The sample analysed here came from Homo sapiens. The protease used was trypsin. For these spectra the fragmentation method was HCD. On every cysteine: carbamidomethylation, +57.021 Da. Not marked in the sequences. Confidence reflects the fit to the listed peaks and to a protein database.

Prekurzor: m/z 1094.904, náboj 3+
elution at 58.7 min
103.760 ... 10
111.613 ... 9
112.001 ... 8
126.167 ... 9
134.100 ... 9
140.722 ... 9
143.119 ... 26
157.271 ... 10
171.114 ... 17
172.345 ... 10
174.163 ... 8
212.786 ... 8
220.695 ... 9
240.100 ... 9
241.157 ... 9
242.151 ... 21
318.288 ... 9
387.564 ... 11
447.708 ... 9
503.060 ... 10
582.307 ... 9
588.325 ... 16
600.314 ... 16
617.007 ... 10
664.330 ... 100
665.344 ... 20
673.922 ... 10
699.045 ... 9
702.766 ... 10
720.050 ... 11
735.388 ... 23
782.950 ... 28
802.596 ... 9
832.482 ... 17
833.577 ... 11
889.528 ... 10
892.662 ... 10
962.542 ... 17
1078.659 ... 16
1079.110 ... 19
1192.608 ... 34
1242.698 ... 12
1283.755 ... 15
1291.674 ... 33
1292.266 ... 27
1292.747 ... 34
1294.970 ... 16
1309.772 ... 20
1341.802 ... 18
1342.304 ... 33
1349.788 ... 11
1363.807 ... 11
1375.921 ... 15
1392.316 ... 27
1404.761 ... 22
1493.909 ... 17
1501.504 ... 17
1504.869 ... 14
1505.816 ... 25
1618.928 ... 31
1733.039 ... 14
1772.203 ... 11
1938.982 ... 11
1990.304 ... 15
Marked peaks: {"664.330": "y5", "1192.608": "y21^2", "171.114": "b2 +GI", "242.151": "b3 +A", "143.119": "a2"}
Top candidate: GIAEQTVVTLRNPN(deam)AVLTLVDDNLAPEYQK
Reliability: unlikely
Runners-up: GIAEQTVVTLRNPNAVLTLVDDN(deam)LAPEYQK (unlikely); GIAEQTVVTLRN(deam)PNAVLTLVDDNLAPEYQK (unlikely); GIAEQ(deam)TVVTLRNPNAVLTLVDDNLAPEYQK (unlikely)